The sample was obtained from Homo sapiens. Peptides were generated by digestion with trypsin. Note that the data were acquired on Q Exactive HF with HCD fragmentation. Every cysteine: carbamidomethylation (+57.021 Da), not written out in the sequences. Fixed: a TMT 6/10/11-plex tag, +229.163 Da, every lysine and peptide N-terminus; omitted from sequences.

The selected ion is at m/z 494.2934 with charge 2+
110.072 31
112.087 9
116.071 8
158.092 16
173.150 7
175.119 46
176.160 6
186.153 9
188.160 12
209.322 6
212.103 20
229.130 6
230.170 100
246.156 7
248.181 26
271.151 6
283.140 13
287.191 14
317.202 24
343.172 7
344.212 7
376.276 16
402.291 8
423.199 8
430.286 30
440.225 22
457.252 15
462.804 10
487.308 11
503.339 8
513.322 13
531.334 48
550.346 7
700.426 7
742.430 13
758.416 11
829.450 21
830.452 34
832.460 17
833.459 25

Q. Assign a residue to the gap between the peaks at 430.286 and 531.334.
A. It works out to 101.048, which fits threonine (T) (residue mass 101.048).

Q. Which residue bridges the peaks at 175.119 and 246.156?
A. The match is alanine (A): gap 71.037, residue mass 71.037.

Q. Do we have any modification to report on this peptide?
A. No modification to report.

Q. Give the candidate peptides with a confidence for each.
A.
* SLTPNAR, probability 98%

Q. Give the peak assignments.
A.
112.087 R-NH3 immonium
158.092 y1-NH3+
175.119 y1+
229.130 y4++
230.170 whole tag
246.156 y2+
283.140 internal PNA
317.202 b1+
343.172 y3-NH3+
402.291 a2+
430.286 b2+
440.225 y4-NH3+
457.252 y4+
503.339 a3+
513.322 b3-H2O+
531.334 b3+
742.430 b5+

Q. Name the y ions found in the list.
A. y1, y2 and y4.

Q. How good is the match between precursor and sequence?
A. Calculation gives m/z 494.2929, hence an error of +1.1 ppm.